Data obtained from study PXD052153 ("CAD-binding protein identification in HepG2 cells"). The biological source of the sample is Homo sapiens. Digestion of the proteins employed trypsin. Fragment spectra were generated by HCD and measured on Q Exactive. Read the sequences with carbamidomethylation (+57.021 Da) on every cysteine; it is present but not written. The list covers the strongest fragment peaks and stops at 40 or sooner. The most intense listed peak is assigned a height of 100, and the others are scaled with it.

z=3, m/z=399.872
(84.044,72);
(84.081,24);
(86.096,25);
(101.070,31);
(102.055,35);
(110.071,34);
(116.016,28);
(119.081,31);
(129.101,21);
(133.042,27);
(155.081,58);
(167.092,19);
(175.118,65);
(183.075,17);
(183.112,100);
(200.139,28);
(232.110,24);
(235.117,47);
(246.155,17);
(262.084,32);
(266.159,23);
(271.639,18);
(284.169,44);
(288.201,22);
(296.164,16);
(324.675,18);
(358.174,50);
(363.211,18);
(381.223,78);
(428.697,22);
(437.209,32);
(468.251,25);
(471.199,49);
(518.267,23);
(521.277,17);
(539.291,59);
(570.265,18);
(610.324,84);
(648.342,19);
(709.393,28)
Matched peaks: y(2) = 284.169, y(3) = 381.223, y(4) = 468.251, y(5) = 539.291, y(6) = 610.324, y(7) = 709.393, y(1)-H2O = 129.101, y(2)-H2O = 266.159, y(3)-H2O = 363.211, y(5)-H2O = 521.277, b(4)-H2O = 471.199, b(5)-H2O = 570.265, a(1) = 101.070, a(2) = 200.139, Imm-Q-NH3 = 84.044, Imm-K-NH3 = 84.081, Imm-H = 110.071, Imm-C(cam) = 133.042
Putative peptide: QVTCVAASPHK
Certainty: 99%
Modified residues: only the fixed ones
Calculated mass: 1196.5972 Da
Intensity explained: 49%
Bond coverage: 6 of 10
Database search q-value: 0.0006
Protein: Methylosome protein WDR77 (WDR77, Q9BQA1)
Protein's organism: Homo sapiens